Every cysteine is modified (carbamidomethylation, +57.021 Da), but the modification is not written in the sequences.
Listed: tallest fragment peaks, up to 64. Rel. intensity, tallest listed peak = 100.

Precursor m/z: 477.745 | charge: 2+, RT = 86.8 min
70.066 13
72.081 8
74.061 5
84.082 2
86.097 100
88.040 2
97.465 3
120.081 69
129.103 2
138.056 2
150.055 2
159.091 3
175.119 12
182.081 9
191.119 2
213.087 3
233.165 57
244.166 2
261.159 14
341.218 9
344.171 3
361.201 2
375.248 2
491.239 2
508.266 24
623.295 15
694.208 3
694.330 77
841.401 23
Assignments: 175.119 y1 +R; 361.201 y2 +W; 508.266 y3 +F; 623.295 y4 +D; 694.330 y5 +A; 841.401 y6 +F; 261.159 b2 +LF; 344.171 y2-NH3; 491.239 y3-NH3; 233.165 a2; 86.097 imm L/I; 88.040 imm D; 120.081 imm F; 159.091 imm W
Likeliest peptide: LFADFWR (0.99)
Theoretical neutral mass: 953.4759 Da
Intensity explained: 86%
Bond coverage: 6 of 6
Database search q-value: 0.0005
Observed mass: 953.475 Da
Stretches of unproven order: none

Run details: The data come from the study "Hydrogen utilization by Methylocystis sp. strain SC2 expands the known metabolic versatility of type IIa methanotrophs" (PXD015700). The sample was sourced from Methylocystis hydrogenophila. The sample: strain: SC2; material: cells. Proteolysis was carried out with trypsin. Tandem mass spectra were obtained on Q Exactive.